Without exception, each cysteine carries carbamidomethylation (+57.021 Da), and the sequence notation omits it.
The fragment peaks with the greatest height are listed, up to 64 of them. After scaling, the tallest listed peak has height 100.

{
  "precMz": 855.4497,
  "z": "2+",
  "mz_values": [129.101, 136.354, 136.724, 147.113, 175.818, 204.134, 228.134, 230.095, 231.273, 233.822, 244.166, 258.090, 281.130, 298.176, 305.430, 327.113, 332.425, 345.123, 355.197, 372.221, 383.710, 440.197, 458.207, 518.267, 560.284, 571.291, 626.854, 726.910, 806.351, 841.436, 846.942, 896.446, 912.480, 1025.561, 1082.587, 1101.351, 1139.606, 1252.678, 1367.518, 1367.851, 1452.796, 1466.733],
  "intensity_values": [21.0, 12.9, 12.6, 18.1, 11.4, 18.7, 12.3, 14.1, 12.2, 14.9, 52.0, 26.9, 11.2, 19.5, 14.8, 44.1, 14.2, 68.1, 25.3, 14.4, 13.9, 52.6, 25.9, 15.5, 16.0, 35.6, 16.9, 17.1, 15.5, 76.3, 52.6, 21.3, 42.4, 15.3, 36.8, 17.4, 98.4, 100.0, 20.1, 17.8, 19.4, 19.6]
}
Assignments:
y(1) +K: 147.113
y(2) +P: 244.166
y(3) +Q: 372.221
y(7): 841.436
y(8) +A: 912.480
y(9) +L: 1025.561
y(10) +G: 1082.587
y(11) +G: 1139.606
y(12) +L: 1252.678
y(12)^2+: 626.854
y(14) +SI: 1452.796
y(14)^2+: 726.910
b(2) +CP: 258.090
b(3) +S: 345.123
b(4) +I: 458.207
b(5) +L: 571.291
b(14): 1466.733
y(1)-18: 129.101
y(3)-17: 355.197
b(3)-18: 327.113
b(4)-18: 440.197
a(2): 230.095
precursor-17^2+: 846.942
internal-LGG: 228.134
internal-PSI: 298.176
Peptide candidates:
- CPSILGGLAPEKDQPK: 0.99
Monoisotopic mass: 1708.8818 Da
Error: +1.8 ppm
Bonds covered: 11 of 15
Source protein: CCR4-NOT transcription complex subunit 1 (CNOT1, A5YKK6)
Residues: 624-639
Measured neutral mass: 1708.885 Da

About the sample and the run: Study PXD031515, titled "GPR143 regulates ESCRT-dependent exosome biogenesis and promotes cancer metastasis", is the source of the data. The sample originates from Homo sapiens. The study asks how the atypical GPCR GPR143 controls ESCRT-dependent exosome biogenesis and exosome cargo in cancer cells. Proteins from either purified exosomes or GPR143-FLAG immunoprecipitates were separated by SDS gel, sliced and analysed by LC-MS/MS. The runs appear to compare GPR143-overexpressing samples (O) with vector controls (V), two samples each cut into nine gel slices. The peptides were measured on Q Exactive.